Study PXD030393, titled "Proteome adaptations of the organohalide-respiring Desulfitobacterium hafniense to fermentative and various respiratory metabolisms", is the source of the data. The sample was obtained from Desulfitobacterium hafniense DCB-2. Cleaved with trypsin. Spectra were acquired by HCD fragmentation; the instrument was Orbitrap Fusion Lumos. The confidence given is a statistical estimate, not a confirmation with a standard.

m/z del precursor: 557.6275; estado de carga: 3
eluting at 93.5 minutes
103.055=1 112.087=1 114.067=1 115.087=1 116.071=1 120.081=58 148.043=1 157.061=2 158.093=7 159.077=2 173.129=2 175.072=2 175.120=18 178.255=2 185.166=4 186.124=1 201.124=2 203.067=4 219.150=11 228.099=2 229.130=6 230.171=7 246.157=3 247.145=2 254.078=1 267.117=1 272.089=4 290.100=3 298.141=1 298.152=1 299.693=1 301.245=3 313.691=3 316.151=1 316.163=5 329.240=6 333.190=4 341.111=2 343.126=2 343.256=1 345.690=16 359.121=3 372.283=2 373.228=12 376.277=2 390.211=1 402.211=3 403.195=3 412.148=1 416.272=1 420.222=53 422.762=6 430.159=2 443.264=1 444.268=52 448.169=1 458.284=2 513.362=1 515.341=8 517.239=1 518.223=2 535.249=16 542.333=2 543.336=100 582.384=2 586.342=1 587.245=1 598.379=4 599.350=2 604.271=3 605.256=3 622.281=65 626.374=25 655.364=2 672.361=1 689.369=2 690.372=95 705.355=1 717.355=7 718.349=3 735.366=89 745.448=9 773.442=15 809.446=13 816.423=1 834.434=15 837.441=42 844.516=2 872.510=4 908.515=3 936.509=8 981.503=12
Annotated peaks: y1 = 175.120, y2 = 246.157, y3 = 333.190, y4 = 420.222, y5 = 535.249, y6 = 622.281, y7 = 735.366, y8 = 834.434, y9 = 981.503, b1 = 329.240, b2 = 444.268, b3 = 543.336, b4 = 690.372, b5 = 837.441, b6 = 936.509, y1-NH3 = 158.093, y2-NH3 = 229.130, y3-NH3 = 316.163, y4-H2O = 402.211, y4-NH3 = 403.195, y5-H2O = 517.239, y5-NH3 = 518.223, y6-H2O = 604.271, y6-NH3 = 605.256, y7-H2O = 717.355, y8-H2O = 816.423, b4-CH4SO = 626.374, b4-H2O = 672.361, b5-CH4SO = 773.442, b6-CH4SO = 872.510, a1 = 301.245, a2 = 416.272, a3 = 515.341, a5 = 809.446, a6 = 908.515, int. SS-H2O = 157.061, int. SA = 159.077, int. IS-CO = 173.129, int. SS = 175.072, int. IS = 201.124, int. SD = 203.067, int. FV-CO = 219.150, int. FV = 247.145, int. SDS-H2O = 272.089, int. SDS = 290.100, int. ISD-H2O = 298.141, int. ISD = 316.151, imm(R-NH3) = 112.087, imm(F) = 120.081, intact tag = 230.171
Best candidate: [+229.1629]-VDVM[+15.9949]FVISDSSAR 99%
Precursor mass error: +3.5 ppm; Share of listed intensity explained: 88%; Backbone bonds with an ion: 12 of 12; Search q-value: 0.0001; Source protein: Cobyrinic acid ac-diamide synthase (Dhaf_2794, B8FX99); Position in protein: 149-161